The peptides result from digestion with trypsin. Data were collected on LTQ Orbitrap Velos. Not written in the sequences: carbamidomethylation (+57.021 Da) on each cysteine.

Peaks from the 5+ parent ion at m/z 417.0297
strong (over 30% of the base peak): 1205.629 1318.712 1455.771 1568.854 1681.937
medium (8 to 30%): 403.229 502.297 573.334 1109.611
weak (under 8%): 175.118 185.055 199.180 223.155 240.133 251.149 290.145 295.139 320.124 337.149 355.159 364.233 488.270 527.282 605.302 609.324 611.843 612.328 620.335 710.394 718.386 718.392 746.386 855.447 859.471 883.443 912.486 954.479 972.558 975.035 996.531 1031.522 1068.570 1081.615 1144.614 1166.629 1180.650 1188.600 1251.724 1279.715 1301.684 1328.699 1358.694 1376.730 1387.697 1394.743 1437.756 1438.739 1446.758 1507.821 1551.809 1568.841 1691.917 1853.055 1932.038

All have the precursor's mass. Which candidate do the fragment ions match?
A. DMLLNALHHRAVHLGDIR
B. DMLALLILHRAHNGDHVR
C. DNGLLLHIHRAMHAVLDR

C.

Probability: 99%
Assigned peaks:
mz,ion
175.118,y1
223.155,internal LH-CO
251.149,internal LH
290.145,y2
364.233,internal LLH
403.229,y3
502.297,y4
527.282,b14³⁺
573.334,y5
609.324,b6-NH3
611.843,b11-H2O²⁺
710.394,y6
746.386,b7-NH3
859.471,b8-NH3
975.035,y17-NH3²⁺
996.531,b9-NH3
1068.570,y9
1188.600,y10-NH3
1205.629,y10
1301.684,y11-NH3
1318.712,y11
1437.756,y12-H2O
1438.739,y12-NH3
1455.771,y12
1568.854,y13
1681.937,y14